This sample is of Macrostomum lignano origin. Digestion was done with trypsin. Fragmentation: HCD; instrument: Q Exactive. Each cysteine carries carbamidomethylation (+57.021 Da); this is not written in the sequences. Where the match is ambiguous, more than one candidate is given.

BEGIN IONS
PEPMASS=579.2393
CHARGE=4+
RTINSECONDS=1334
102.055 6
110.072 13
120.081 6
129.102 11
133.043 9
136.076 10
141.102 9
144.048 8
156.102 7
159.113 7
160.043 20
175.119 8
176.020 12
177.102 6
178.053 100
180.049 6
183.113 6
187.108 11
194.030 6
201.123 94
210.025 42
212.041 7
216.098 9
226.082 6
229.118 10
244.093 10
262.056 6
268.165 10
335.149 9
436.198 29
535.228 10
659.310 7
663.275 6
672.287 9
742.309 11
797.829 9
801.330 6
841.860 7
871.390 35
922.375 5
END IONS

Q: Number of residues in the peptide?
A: A total of 19 residues.

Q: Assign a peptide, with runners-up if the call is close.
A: DINECAQGTHQCVEHAECR (0.99)

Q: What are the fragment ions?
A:
102.055 imm. E
110.072 imm. H
133.043 imm. C(cam)
175.119 y1
201.123 a2
229.118 b2
335.149 y2
535.228 y4
663.275 y10²⁺
672.287 y5
742.309 y12²⁺
797.829 y13-NH3²⁺
801.330 y6
841.860 y14²⁺